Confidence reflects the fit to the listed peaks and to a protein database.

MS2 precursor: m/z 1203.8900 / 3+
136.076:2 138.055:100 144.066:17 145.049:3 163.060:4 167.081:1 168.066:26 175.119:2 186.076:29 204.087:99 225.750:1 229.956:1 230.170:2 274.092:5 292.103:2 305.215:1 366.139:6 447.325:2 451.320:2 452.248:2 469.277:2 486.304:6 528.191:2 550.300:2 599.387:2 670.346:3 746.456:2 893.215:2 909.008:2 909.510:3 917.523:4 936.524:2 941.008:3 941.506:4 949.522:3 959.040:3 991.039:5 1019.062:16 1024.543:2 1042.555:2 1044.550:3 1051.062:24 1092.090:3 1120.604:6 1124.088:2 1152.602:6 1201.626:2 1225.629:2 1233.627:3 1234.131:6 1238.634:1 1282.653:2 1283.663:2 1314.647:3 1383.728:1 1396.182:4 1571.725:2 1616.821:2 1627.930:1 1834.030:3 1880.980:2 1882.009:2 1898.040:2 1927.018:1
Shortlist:
* (tmtpro)-M(ox)IENGSLSFLPTLR with an N-glycan of about 1712 Da, composition not settled - probable, 90%
Precursor neutral mass: 3608.648 Da
What each peak is:
| m/z | ion |
|---|---|
| 138.055 | ox HexNAc fragment |
| 144.066 | ox HexNAc fragment |
| 168.066 | ox HexNAc-2H2O |
| 175.119 | y1 |
| 186.076 | ox HexNAc-H2O |
| 204.087 | ox HexNAc |
| 305.215 | tag ion |
| 366.139 | ox HexHexNAc |
| 452.248 | b1 |
| 469.277 | y4-NH3 |
| 486.304 | y4 |
| 528.191 | ox Hex2HexNAc |
| 599.387 | y5 |
| 746.456 | y6 |
| 949.522 | Y0 2+ |
| 1051.062 | Y1 2+ |
| 1124.088 | Y1+Fuc 2+ |
| 1225.629 | Y2+Fuc 2+ |
| 1233.627 | Y3 2+ |
| 1234.131 | Y3 2+ M+1 |
| 1314.647 | Y4 2+ |
| 1898.040 | Y0 |

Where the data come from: Source species: Homo sapiens. The protease used was trypsin. The instrument was Orbitrap Ascend, and the fragmentation method was HCD.